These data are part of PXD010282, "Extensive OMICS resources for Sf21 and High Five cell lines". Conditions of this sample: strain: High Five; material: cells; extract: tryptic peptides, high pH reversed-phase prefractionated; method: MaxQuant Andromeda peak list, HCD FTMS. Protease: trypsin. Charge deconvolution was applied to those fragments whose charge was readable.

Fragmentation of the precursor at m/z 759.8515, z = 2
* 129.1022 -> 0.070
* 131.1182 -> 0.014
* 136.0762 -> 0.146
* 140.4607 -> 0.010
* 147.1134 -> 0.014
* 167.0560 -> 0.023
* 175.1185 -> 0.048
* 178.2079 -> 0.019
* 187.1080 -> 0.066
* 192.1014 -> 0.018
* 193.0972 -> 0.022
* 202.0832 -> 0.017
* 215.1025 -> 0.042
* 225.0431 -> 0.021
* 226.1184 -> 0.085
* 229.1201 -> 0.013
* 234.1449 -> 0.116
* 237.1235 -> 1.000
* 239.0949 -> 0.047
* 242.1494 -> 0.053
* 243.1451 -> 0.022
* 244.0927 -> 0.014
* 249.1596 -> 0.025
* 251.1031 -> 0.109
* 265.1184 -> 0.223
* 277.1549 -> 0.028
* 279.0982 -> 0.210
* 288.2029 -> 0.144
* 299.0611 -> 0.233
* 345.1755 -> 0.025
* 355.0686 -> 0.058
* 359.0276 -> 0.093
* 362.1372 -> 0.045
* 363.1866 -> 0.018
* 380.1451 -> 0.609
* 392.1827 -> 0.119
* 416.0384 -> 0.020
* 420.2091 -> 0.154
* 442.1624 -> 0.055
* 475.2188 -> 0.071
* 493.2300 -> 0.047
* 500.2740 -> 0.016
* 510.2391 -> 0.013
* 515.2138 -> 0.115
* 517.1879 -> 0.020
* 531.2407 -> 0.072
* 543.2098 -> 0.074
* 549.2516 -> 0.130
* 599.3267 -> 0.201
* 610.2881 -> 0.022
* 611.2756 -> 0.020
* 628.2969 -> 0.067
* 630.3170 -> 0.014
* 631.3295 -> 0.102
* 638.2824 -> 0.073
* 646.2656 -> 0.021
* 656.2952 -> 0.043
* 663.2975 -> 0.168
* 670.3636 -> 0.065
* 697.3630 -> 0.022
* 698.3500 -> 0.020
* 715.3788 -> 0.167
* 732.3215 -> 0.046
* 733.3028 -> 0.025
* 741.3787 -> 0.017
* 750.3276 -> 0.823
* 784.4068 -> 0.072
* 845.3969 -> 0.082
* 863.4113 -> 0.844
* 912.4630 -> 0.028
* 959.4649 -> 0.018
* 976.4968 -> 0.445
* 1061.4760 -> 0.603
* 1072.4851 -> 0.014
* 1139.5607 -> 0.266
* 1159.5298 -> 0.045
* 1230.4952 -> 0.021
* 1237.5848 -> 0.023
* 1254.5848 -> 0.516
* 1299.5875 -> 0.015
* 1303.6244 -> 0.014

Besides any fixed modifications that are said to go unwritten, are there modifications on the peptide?
No modifications to list.

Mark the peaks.
147.1134 -> y1 +K | 234.1449 -> y2 +S | 363.1866 -> y3 +E | 420.2091 -> y4 +G | 549.2516 -> y5 +E | 663.2975 -> y6 +N | 750.3276 -> y7 +S | 863.4113 -> y8 +I | 976.4968 -> y9 +L | 1139.5607 -> y10 +Y | 1254.5848 -> y11 +D | 265.1184 -> b2 +TY | 380.1451 -> b3 +D | 543.2098 -> b4 +Y | 656.2952 -> b5 +L | 129.1022 -> y1-H2O | 345.1755 -> y3-H2O | 531.2407 -> y5-H2O | 646.2656 -> y6-NH3 | 732.3215 -> y7-H2O | 733.3028 -> y7-NH3 | 845.3969 -> y8-H2O | 959.4649 -> y9-NH3 | 362.1372 -> b3-H2O | 638.2824 -> b5-H2O | 237.1235 -> a2 | 515.2138 -> a4 | 628.2969 -> a5 | 202.0832 -> internal SN | 244.0927 -> internal NE | 249.1596 -> internal YL-CO | 251.1031 -> internal YD-CO | 277.1549 -> internal YL | 279.0982 -> internal YD | 392.1827 -> internal DYL | 442.1624 -> internal YDY | 136.0762 -> imm(Y)

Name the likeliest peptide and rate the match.
TYDYLISNEGESK, very high

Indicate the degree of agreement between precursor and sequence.
The computed m/z is 759.8516; the error is therefore -0.1 ppm.